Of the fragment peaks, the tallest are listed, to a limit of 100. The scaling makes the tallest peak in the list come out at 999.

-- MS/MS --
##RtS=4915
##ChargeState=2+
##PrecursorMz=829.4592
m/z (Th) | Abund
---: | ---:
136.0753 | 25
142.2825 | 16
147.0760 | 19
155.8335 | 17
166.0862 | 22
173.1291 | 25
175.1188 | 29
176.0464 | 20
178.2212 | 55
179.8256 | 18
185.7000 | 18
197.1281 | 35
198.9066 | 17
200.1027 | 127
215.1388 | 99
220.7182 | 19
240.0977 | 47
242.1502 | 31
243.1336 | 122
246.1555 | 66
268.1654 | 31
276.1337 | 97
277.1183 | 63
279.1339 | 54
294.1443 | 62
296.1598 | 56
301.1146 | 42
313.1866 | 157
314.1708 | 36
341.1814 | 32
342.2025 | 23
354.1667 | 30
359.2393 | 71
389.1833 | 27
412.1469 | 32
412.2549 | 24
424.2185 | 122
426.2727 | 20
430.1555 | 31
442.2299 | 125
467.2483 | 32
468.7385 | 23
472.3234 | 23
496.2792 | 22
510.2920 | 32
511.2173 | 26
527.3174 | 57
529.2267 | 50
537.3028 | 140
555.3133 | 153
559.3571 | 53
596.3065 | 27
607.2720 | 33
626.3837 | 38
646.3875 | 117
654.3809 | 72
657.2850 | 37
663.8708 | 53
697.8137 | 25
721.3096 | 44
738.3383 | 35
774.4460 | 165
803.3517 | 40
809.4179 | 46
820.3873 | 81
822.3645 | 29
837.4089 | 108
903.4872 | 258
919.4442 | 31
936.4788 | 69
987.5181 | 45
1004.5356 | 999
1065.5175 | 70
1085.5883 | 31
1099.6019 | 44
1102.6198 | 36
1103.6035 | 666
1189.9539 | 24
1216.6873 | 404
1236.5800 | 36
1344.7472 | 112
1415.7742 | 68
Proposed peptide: ELAQLVTQ[Deamidated]QSSLIAR
Estimated confidence: 0.98
Modifications: deamidation on Q8
Chemical formula: C71H124N20O25
Monoisotopic mass: 1656.9046 Da
Mass error: -0.5 ppm
Matched intensity: 71%
Bond coverage: 13 of 14
Protein: Angiopoietin-related protein 6 (ANGPTL6, Q8NI99)
Residues: 166-180
Annotation: 1004.5356 y9+, 1103.6035 y10+, 1216.6873 y11+, 903.4872 y8+, 774.4460 y7+, 313.1866 int(LAQ), 555.3133 b5+, 537.3028 b5-H2O+, 200.1027 int(AQ), 442.2299 b4+, 424.2185 b4-H2O+, 243.1336 b2+, 646.3875 y6+, 1344.7472 y12+, 215.1388 a2+, 654.3809 b6+, 359.2393 y3+, 1415.7742 y13+, 246.1555 y2+, 527.3174 a5+, 296.1598 b3-H2O+, 559.3571 y5+, 663.8708 y12-H2O++, 987.5181 y9-NH3+, 626.3837 a6+, 314.1708 b3+, 242.1502 int(QL), 1085.5883 y10-H2O+, 175.1188 y1+, 412.2549 int(AQLV), 472.3234 y4+, 426.2727 int(LAQL)

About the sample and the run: This sample is of Homo sapiens origin. The protein sample was treated with trypsin for digestion. Instrument and fragmentation method: Orbitrap Fusion Lumos, HCD.